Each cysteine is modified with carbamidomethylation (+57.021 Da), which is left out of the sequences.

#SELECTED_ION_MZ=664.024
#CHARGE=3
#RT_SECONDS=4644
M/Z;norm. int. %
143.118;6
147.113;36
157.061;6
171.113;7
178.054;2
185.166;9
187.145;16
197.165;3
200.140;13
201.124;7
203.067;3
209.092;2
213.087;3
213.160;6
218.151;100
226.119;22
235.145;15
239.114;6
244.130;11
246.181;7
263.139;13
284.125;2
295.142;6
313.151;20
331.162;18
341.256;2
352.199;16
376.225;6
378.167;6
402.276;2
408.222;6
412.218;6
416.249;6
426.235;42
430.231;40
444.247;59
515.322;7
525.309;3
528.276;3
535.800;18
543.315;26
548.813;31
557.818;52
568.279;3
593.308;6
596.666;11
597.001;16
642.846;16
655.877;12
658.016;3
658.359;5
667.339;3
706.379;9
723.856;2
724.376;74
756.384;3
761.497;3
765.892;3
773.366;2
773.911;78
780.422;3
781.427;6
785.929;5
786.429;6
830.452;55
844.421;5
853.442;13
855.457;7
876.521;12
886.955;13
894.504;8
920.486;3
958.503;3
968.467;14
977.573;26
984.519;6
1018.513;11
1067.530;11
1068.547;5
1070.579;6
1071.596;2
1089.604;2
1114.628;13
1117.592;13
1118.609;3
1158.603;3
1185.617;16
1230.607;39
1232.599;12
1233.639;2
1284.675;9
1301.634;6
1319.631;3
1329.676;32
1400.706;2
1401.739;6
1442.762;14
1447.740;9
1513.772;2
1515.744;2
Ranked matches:
1. SDKLVYVDLLREEPDAK, probability 0.99
Formula: C88H144N22O30 | Backbone bonds with an ion: 11 of 16 | Protein's organism: Homo sapiens
Peak identities: 218.151: y2; 773.911: y13^2+; 724.376: y12^2+; 444.247: b4; 830.452: y14^2+; 426.235: b4-18; 430.231: y4; 147.113: y1; 543.315: b5; 313.151: b3-18; 331.162: b3; 535.800: y9^2+; 642.846: y11^2+; 597.001: y15^3+ isotope; 1185.617: y10; 235.145: VY-28 internal; 200.140: y2-18; 886.955: b15^2+; 263.139: VY internal; 596.666: y15^3+; 244.130: DK internal; 1447.740: y12; 706.379: b6; 1284.675: y11; 185.166: LV-28 internal; 894.504: y15^2+; 515.322: a5; 201.124: y2-17; 376.225: LVY internal; 416.249: a4; 213.160: LV internal; 593.308: y10^2+; 1070.579: y9; 378.167: YVD internal; 412.218: y4-18; 844.421: y7; 203.067: b2; 525.309: b5-18; 213.087: PD internal; 920.486: b8; 658.016: precursor-18^3+; 528.276: LREE internal; 341.256: KLV internal; 284.125: PDA internal
Likely also present: TIHTDVLFGVVK [z=2] - 246.181: y2; 352.199: b3; 667.339: b6; 761.497: y7; 780.422: b7; 876.521: y8; 977.573: y9; 984.519: b9; 1114.628: y10

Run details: Material from Homo sapiens was analysed. The sample: treatment: SP1 motif DNA; method: label-free; reduction/alkylation: DTT and iodoacetamide. Proteins were proteolysed with trypsin. Ions fragmented via HCD.